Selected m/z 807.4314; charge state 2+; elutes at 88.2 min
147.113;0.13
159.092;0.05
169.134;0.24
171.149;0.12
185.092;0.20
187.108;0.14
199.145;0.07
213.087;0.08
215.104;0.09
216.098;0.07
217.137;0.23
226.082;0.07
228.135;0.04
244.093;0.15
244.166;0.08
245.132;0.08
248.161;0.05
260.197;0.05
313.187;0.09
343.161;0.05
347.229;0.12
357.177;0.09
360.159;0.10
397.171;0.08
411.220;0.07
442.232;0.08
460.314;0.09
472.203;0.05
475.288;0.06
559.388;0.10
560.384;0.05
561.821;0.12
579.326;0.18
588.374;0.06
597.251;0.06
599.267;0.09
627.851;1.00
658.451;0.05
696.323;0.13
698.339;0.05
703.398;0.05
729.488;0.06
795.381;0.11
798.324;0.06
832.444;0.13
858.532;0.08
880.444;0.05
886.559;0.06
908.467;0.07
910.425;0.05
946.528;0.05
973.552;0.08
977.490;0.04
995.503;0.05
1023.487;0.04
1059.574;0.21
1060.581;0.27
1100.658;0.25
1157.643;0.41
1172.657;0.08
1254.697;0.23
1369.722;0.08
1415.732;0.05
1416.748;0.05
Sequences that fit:
#1 LMDPPSDEAVVLSIK (confidence 90%)
Modifications: none; Monoisotopic mass: 1612.8382 Da; Bonds covered: 13 of 14; Measured neutral mass: 1612.848 Da; Order not fixed by the main ion series: L1-M2
Fragment annotation: 147.113 y1, 260.197 y2, 347.229 y3, 460.314 y4, 559.388 y5, 658.451 y6, 729.488 y7, 858.532 y8, 973.552 y9, 1060.581 y10, 1157.643 y11, 579.326 y11^2, 1254.697 y12, 627.851 y12^2, 1369.722 y13, 245.132 b2, 360.159 b3, 217.137 a2, 171.149 internal-VV-CO, 185.092 internal-PS, 199.145 internal-VV, 213.087 internal-DP, 397.171 internal-DPPS, 597.251 internal-PPSDEA, 599.267 internal-PSDEAV

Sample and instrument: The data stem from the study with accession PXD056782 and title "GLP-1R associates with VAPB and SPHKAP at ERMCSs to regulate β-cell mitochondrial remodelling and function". Source organism: Rattus norvegicus. Experimental condition: material: beta cell line (insulinoma cells); extract: anti-FLAG co-immunoprecipitate, on-bead tryptic digest. Cleavage enzyme: trypsin. The instrument in this experiment was Q Exactive; ions were fragmented by HCD.